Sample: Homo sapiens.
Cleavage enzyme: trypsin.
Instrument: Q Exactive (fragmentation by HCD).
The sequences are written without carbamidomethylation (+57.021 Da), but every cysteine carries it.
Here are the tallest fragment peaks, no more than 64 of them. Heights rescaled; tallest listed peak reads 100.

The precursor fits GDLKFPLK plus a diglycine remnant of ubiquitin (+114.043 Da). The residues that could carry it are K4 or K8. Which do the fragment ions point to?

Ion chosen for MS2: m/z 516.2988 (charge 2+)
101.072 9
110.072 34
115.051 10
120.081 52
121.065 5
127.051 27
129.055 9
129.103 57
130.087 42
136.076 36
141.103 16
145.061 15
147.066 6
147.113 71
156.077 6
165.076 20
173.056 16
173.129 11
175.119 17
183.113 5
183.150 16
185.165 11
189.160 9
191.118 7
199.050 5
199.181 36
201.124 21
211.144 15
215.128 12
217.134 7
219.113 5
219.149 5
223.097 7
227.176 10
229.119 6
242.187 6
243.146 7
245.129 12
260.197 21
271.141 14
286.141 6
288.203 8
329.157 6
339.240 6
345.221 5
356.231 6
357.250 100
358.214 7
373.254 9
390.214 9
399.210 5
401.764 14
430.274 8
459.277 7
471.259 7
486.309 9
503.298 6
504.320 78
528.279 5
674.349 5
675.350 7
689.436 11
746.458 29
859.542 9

The ion evidence from y1 at 147.113, y3 at 357.250 and y4 at 504.320 matches a modified K4 and not a modification on K8. K4 is the modified position, so the peptide reads GDLK[GG]FPLK.

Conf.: very high, 99%
Assignments:
- y1, 147.11
- y2, 260.20
- y3, 357.25
- y4, 504.32
- y5, 746.46
- y6, 859.54
- y6++, 430.27
- b2, 173.06
- b3, 286.14
- b4, 528.28
- b5, 675.35
- y1-H2O, 129.10
- y1-NH3, 130.09
- y2-H2O, 242.19
- y3-H2O, 339.24
- y4-H2O, 486.31
- a2, 145.06
- internal-PL-CO, 183.15
- internal-DL-CO, 201.12
- internal-PL, 211.14
- internal-FP-CO, 217.13
- internal-DL, 229.12
- internal-FP, 245.13
- internal-LK[GG], 356.23
- internal-FPL, 358.21
- internal-K[GG]F, 390.21
- internal-DLK[GG], 471.26
- internal-LK[GG]F, 503.30
- Imm-F, 120.08